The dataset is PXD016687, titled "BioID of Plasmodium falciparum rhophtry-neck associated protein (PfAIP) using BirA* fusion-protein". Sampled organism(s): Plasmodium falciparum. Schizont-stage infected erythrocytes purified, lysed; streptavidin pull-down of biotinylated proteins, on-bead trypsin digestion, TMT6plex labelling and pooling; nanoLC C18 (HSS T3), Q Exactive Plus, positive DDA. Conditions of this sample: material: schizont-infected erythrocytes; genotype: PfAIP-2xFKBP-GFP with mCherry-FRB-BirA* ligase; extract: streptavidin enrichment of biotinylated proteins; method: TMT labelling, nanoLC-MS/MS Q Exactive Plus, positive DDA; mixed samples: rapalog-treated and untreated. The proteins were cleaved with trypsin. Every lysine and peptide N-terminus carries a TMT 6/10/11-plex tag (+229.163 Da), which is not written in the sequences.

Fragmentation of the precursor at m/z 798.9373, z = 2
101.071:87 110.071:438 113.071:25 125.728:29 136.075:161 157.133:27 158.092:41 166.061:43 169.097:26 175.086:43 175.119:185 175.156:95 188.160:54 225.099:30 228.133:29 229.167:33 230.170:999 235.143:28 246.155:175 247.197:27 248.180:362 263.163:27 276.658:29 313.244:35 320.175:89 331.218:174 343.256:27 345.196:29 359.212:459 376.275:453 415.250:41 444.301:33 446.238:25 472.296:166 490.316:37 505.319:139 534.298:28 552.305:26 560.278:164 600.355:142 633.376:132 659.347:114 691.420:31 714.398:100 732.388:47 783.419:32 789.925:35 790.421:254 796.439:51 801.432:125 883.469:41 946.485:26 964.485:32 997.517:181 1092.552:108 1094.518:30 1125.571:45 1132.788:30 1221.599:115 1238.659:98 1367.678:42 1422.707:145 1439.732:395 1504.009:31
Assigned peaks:
376.275,y1 +K
505.319,y2 +E
633.376,y3 +Q
796.439,y4 +Y
883.469,y5 +S
997.517,y6 +N
1125.571,y7 +Q
1238.659,y8 +L
359.212,b1 +E
472.296,b2 +L
600.355,b3 +Q
714.398,b4 +N
801.432,b5 +S
964.485,b6 +Y
1092.552,b7 +Q
1221.599,b8 +E
783.419,b5-H2O
946.485,b6-H2O
331.218,a1
444.301,a2
789.925,parent-H2O++
790.421,parent-NH3++
101.071,imm(Q)
136.075,imm(Y)
230.170,cleaved tag
Leading candidate: ELQNSYQEK (confident, 99%)
Mods: only the fixed ones
Chemical formula: C64[13C]8H115N15[15N]2O23
Mass error: +2.5 ppm
Explained intensity: 57%
Backbone bonds with an ion: 8 of 8
Protein's organism: Plasmodium falciparum